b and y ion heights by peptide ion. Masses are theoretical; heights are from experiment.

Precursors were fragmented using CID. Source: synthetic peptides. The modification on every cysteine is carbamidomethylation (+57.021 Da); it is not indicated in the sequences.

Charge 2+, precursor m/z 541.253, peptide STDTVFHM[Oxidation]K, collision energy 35
189.087 11 b2
289.641 1 y4²⁺
294.148 31 y2
304.114 9 b3
339.176 1 y5²⁺
389.699 15 y6²⁺
394.682 1 b7²⁺
405.162 19 b4
431.207 37 y3
447.213 73 y7²⁺
468.200 15 b8²⁺
497.737 24 y8²⁺
504.230 16 b5
578.276 100 y4
651.298 6 b6
677.344 33 y5
778.392 38 y6
788.357 33 b7
893.419 49 y7
935.393 8 b8
994.466 1 y8

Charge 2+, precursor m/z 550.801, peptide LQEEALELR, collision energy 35
175.119 4 y1
242.150 25 b2
288.203 14 y2
301.187 1 y5²⁺
371.193 8 b3
417.246 14 y3
430.230 2 y7²⁺
494.259 7 y8²⁺
500.235 7 b4
530.330 14 y4
571.272 8 b5
601.367 12 y5
684.356 6 b6
730.409 18 y6
813.399 7 b7
859.452 100 y7
926.483 5 b8
987.511 1 y8

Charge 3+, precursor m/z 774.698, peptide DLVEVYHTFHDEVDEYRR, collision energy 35
229.118 7 b2
247.645 1 y3²⁺
312.167 8 y4²⁺
328.187 8 b3
331.220 1 y2
419.214 5 y6²⁺
457.229 11 b4
479.237 1 b8²⁺
483.736 15 y7²⁺
494.283 3 y3
541.249 3 y8²⁺
556.298 6 b5
609.779 4 y9²⁺
621.301 1 b10²⁺
623.326 13 y4
683.313 9 y10²⁺
719.361 3 b6
733.837 28 y11²⁺
738.353 3 y5
743.336 3 b12²⁺
802.366 51 y12²⁺
837.421 1 y6
850.384 2 b14²⁺
856.420 3 b7
883.898 100 y13²⁺
914.905 3 b15²⁺
933.432 52 y14²⁺
957.468 2 b8
966.464 4 y7
996.437 1 b16²⁺
997.953 90 y15²⁺
1047.487 38 y16²⁺
1074.487 6 b17²⁺
1081.491 1 y8
1104.536 1 b9
1218.550 1 y9
1241.595 1 b10
1356.622 4 b11
1365.618 1 y10
1466.666 1 y11
1485.664 1 b12
1584.733 1 b13
1603.725 1 y12
1699.760 2 b14
1828.802 1 b15

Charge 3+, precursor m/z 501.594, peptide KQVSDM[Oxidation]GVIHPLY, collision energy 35
182.081 21 y1
222.134 1 b4²⁺
257.161 1 b2
265.142 1 y4²⁺
295.165 1 y2
321.684 4 y5²⁺
353.165 9 b6²⁺
356.229 6 b3
371.218 4 y6²⁺
381.676 5 b7²⁺
392.218 8 y3
399.729 7 y7²⁺
431.210 46 b8²⁺
443.261 2 b4
473.247 12 y8²⁺
487.752 7 b9²⁺
529.277 7 y4
530.760 4 y9²⁺
556.282 8 b10²⁺
558.288 5 b5
574.276 10 y10²⁺
623.810 3 y11²⁺
642.361 88 y5
661.350 100 b12²⁺
687.840 3 y12²⁺
705.324 4 b6
741.429 3 y6
762.345 8 b7
798.451 11 y7
861.413 2 b8
945.486 1 y8
974.498 1 b9
1111.556 1 b10

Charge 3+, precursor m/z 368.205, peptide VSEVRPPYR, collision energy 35
175.119 1 y1
187.108 15 b2
218.121 1 y3²⁺
266.648 1 y4²⁺
286.164 2 b5²⁺
316.150 1 b3
344.698 3 y5²⁺
383.216 1 b7²⁺
394.232 25 y6²⁺
415.219 1 b4
435.235 1 y3
458.754 94 y7²⁺
464.748 2 b8²⁺
502.270 100 y8²⁺
532.288 1 y4
571.320 1 b5
668.373 1 b6

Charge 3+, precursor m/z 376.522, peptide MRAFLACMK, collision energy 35
139.580 1 y2²⁺
144.578 1 b2²⁺
147.113 4 y1
180.097 6 b3²⁺
219.596 6 y3²⁺
253.631 6 b4²⁺
255.114 21 y4²⁺
278.153 5 y2
288.149 3 b2
310.173 57 b5²⁺
311.656 19 y5²⁺
345.691 25 b6²⁺
359.186 22 b3
385.190 1 y6²⁺
425.707 6 b7²⁺
438.184 31 y3
491.227 4 b8²⁺
498.760 22 y8²⁺
506.254 40 b4
509.221 100 y4
619.338 11 b5
622.305 11 y5
690.376 1 b6
840.411 1 y7
850.406 1 b7

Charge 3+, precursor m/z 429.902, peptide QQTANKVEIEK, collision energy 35
147.113 5 y1
195.123 2 y3²⁺
257.124 4 b2
259.645 2 y4²⁺
276.155 2 y2
309.179 16 y5²⁺
336.177 1 b6²⁺
358.172 1 b3
373.226 20 y6²⁺
389.239 15 y3
429.209 1 b4
430.248 1 y7²⁺
450.233 1 b8²⁺
465.766 42 y8²⁺
516.290 100 y9²⁺
518.282 47 y4
543.252 2 b5
571.296 9 b10²⁺
580.320 3 y10²⁺
617.350 15 y5
671.347 2 b6
745.445 1 y6
770.416 1 b7
859.488 1 y7
899.458 1 b8

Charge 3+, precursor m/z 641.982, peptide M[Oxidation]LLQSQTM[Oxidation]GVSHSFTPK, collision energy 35
244.166 9 y2
261.127 63 b2
290.160 1 y5²⁺
345.213 5 y3
358.690 3 y6²⁺
374.211 100 b3
402.206 8 y7²⁺
451.740 3 y8²⁺
480.251 14 y9²⁺
492.282 3 y4
502.269 25 b4
553.769 12 y10²⁺
579.314 11 y5
589.301 7 b5
604.292 44 y11²⁺
673.316 3 b12²⁺
716.373 11 y6
716.832 11 b13²⁺
717.360 9 b6
790.366 4 b14²⁺
803.405 28 y7
818.408 3 b7
840.890 11 b15²⁺
889.416 45 b16²⁺
902.473 3 y8
959.495 12 y9
965.443 2 b8
1022.465 4 b9
1106.530 3 y10
1121.533 2 b10
1207.578 4 y11
1208.565 2 b11
1422.668 1 y13
1432.656 1 b13
1579.724 1 b14